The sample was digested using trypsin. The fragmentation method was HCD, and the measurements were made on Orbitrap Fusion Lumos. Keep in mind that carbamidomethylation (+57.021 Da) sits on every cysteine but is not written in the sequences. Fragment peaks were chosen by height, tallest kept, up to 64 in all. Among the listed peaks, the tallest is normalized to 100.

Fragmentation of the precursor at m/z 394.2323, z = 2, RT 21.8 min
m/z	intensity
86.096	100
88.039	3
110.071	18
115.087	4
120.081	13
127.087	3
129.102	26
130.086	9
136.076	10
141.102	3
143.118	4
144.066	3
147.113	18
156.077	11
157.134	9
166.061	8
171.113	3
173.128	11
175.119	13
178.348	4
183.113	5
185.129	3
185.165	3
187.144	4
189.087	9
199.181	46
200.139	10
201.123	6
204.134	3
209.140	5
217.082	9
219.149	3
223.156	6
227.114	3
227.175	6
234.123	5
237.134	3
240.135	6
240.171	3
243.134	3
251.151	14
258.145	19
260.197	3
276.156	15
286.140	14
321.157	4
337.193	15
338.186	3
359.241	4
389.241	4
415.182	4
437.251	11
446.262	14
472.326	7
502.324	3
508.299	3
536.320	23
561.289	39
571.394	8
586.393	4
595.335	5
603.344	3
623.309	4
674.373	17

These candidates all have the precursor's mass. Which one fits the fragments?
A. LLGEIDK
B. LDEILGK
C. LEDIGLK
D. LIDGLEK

Option D, LIDGLEK.

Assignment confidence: 95%
Annotated peaks: 86.096 Imm-L/I | 88.039 Imm-D | 129.102 y1-H2O | 130.086 y1-NH3 | 143.118 int GL-CO | 147.113 y1 | 171.113 int GL | 199.181 a2 | 227.175 b2 | 243.134 int LE | 258.145 y2-H2O | 276.156 y2 | 286.140 int IDG | 389.241 y3 | 415.182 int DGLE | 446.262 y4 | 561.289 y5 | 674.373 y6